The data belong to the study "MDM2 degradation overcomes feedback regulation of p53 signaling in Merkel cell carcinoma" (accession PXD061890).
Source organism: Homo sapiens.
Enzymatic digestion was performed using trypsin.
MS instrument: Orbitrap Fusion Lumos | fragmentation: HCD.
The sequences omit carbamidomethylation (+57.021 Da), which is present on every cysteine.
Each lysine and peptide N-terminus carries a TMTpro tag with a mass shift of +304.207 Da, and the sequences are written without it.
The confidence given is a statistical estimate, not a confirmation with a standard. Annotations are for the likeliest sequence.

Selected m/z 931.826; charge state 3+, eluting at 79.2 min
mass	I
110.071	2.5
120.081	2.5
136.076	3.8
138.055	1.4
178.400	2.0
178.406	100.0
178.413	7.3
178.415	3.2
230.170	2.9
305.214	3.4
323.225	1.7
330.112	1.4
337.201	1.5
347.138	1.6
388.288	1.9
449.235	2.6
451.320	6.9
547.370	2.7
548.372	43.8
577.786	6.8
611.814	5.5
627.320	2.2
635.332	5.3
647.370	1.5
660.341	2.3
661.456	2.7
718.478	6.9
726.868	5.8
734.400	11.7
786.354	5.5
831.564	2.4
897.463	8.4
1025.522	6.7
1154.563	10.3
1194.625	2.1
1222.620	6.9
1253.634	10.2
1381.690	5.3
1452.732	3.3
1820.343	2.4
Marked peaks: imm. F at 120.08, imm. Y at 136.08, whole tag at 305.21, QAM[+15.9949] internal at 347.14, y1 at 451.32, y2 at 548.37, b3 at 635.33, y3 at 661.46, y4 at 718.48, b4 at 734.40, y5 at 831.56, b5 at 897.46, b6 at 1025.52, b7 at 1154.56, b8 at 1253.63, b9 at 1381.69, b10 at 1452.73
Interpretation: NSEVYQEVQAM[+15.9949]FDTLGIPK, probability 99%
Modifications: oxidation on M11 | Chemical formula: C112[13C]14H199N25[15N]4O39S | Theoretical neutral mass: 2792.4552 Da | Share of listed intensity explained: 44% | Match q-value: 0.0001 | Source protein: Protein FAM98B (FAM98B, Q52LJ0) | Position in protein: 143-161 | Taxon: Homo sapiens | Residues the ladder does not order: N1-E3, M11-T14